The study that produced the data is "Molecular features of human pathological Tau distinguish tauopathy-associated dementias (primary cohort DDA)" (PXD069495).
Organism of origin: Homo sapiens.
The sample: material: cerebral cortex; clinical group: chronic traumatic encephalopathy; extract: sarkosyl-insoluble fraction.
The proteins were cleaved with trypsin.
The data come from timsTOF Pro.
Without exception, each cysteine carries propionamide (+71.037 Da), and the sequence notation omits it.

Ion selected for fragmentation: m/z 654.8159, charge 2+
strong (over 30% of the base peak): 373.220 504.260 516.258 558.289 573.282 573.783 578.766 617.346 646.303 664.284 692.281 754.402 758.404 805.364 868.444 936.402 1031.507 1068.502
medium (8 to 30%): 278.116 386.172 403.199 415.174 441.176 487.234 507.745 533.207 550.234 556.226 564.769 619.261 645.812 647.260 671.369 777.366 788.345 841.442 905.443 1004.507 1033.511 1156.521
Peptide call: YNYNHLMPTR
Posterior probability: 99%
Chemical formula: C58H85N17O16S | Calculated mass: 1307.6081 Da | Precursor error: +7.0 ppm | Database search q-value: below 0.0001 | Cleavage: one end was not made by the enzyme | Stretches of unproven order: P8-R10
Identified fragments: y5 (617.346), y4 (504.260), y6 (754.402), y3 (373.220), p-NH3++ (646.303), y7 (868.444), b6 (805.364), y8 (1031.507), a5 (664.284), y9++ isotope (573.783), y8++ (516.258), b5 (692.281), b7 (936.402), y9++ (573.282), b2 (278.116), p-H2O++ (645.812), y9-NH3++ (564.769), b6-NH3 (788.345), int YNH (415.174), y8-NH3++ (507.745), b3 (441.176), a6 (777.366), y4-NH3 (487.234)